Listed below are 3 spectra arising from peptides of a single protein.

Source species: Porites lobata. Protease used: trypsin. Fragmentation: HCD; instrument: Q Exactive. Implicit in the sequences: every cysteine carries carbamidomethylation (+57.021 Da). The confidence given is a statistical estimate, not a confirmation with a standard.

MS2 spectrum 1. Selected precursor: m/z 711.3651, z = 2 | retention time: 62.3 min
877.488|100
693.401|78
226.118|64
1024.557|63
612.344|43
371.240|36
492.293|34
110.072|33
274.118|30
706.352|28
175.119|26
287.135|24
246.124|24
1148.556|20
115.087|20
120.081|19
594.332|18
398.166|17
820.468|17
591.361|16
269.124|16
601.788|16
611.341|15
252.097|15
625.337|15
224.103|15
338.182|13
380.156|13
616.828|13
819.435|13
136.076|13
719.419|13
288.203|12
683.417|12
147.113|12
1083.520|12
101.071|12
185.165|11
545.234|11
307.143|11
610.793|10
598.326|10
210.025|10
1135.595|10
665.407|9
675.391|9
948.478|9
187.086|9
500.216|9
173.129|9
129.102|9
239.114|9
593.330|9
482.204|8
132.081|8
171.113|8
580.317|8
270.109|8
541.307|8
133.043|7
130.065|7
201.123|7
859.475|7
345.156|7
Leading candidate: DGPQFGTQVGFIR (99%)
Fragment assignments: 175.119 y1, 288.203 y2, 492.293 y4, 591.361 y5, 719.419 y6, 820.468 y7, 877.488 y8, 1024.557 y9, 625.337 y11^2, 270.109 b3, 398.166 b4, 545.234 b5, 859.475 y8-H2O, 1135.595 y10-NH3, 616.828 y11-NH3^2, 252.097 b3-H2O, 380.156 b4-H2O, 269.124 int. GTQ-H2O, 287.135 int. GTQ, 101.071 imm. Q, 120.081 imm. F

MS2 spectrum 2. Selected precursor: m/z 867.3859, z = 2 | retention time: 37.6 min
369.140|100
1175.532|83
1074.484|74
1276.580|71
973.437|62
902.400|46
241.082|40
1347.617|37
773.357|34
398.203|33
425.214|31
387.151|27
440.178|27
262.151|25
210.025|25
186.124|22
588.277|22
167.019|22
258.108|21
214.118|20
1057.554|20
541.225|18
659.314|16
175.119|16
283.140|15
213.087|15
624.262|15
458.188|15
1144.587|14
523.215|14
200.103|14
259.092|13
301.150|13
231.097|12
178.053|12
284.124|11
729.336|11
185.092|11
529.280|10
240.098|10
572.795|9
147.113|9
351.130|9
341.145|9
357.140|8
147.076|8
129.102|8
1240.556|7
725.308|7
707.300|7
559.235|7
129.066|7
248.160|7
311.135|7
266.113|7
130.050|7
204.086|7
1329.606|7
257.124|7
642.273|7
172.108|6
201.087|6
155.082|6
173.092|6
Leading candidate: EEQATTTAENAYYSR (99%)
Fragment assignments: 175.119 y1, 262.151 y2, 425.214 y3, 588.277 y4, 659.314 y5, 773.357 y6, 902.400 y7, 973.437 y8, 1074.484 y9, 1175.532 y10, 1276.580 y11, 1347.617 y12, 259.092 b2, 387.151 b3, 458.188 b4, 559.235 b5, 1329.606 y12-H2O, 729.336 y13-H2O^2, 241.082 b2-H2O, 369.140 b3-H2O, 440.178 b4-H2O, 541.225 b5-H2O, 642.273 b6-H2O, 231.097 a2, 155.082 int. AT-H2O, 172.108 int. QA-CO, 173.092 int. AT, 200.103 int. QA, 201.087 int. AE, 240.098 int. EQ-H2O, 258.108 int. EQ, 283.140 int. QAT-H2O, 301.150 int. QAT

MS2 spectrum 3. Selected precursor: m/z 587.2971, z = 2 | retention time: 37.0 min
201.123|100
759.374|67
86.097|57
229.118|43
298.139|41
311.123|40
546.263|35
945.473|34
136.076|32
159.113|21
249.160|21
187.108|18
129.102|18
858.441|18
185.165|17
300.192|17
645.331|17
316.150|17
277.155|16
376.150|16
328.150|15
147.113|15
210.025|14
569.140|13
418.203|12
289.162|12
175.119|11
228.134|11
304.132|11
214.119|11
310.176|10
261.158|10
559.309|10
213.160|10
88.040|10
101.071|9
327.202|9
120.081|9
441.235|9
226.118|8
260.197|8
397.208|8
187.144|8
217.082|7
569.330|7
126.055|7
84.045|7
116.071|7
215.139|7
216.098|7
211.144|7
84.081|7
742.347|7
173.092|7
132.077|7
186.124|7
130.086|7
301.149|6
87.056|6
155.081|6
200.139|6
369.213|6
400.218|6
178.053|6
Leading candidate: DLSVNVQENR (99%)
Fragment assignments: 175.119 y1, 289.162 y2, 418.203 y3, 546.263 y4, 645.331 y5, 759.374 y6, 858.441 y7, 945.473 y8, 229.118 b2, 316.150 b3, 742.347 y6-NH3, 298.139 b3-H2O, 397.208 b4-H2O, 88.040 a1, 201.123 a2, 159.113 int. SV-CO, 186.124 int. VN-CO, 187.108 int. SV, 200.139 int. VQ-CO, 214.119 int. VN, 228.134 int. VQ, 300.192 int. LSV, 301.149 int. SVN, 400.218 int. SVNV, 84.045 imm. E-H2O, 86.097 imm. L/I, 87.056 imm. N, 101.071 imm. Q

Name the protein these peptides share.
DUF218 domain-containing protein (PLOB_00004993, A0ABN8QDC9).

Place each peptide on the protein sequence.
EEQATTTAENAYYSR (99-113), DLSVNVQENR (241-250), DGPQFGTQVGFIR (448-460).

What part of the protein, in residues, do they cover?
They account for 38 of the protein's 473 residues (8%).